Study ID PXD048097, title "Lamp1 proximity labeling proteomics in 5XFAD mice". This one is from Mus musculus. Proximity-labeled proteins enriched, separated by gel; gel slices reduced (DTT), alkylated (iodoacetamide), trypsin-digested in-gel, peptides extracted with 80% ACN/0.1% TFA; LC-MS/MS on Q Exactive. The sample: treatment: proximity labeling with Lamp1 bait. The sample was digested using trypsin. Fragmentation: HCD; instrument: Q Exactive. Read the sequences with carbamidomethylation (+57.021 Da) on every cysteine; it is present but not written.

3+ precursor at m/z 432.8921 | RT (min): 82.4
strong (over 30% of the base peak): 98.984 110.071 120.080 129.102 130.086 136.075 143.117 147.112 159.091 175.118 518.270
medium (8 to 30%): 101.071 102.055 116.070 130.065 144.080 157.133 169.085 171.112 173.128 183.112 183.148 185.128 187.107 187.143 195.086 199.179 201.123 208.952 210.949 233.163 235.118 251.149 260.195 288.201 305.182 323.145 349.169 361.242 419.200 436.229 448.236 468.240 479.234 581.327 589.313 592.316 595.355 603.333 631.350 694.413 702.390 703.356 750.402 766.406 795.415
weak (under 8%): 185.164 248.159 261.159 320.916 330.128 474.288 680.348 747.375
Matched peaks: H immonium = 110.07 | y1-H2O = 129.10 | y1-NH3 = 130.09 | y1 = 147.11 | W immonium = 159.09 | b2 = 195.09 | y3 = 349.17 | y8-H2O^2+ = 436.23 | y4 = 448.24 | b5 = 479.23 | b10^2+ = 518.27 | b6 = 592.32
Ranked matches:
1. GHNVALWAVSDK: 90%
Formula: C58H89N17O17; Precursor error: -6.0 ppm; Share of listed intensity explained: 28%; Bond coverage: 7 of 11; Species: Mus musculus; Measured neutral mass: 1295.654 Da; Stretches of unproven order: G1-H2, N3-A5, W7-A8